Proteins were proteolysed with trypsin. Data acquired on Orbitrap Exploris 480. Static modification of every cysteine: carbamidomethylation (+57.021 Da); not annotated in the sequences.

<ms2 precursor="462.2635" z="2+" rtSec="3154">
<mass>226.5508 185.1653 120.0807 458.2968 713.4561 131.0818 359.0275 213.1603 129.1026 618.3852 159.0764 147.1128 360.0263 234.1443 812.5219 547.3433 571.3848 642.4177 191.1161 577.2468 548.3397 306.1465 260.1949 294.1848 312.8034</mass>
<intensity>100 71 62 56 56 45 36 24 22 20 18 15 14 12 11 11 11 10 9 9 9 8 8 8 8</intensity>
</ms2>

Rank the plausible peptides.
SAFASILSK
Match confidence: very high, 99%
Close rivals: none

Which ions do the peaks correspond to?
120.0807 → Imm-F
129.1026 → y1-H2O
131.0818 → a2
147.1128 → y1
159.0764 → b2
234.1443 → y2
306.1465 → b3
547.3433 → y5
618.3852 → y6

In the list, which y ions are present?
y1, y2, y5 and y6.

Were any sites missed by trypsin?
There are none.

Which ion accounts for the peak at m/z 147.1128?
The peak at m/z 147.1128 belongs to y1, i.e. the last residue (K), charge 1+.

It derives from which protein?
Galactose-1-phosphate uridylyltransferase (FOMPIDRAFT_1119608, S8FUA2, Fomitopsis schrenkii), residues 274 to 282.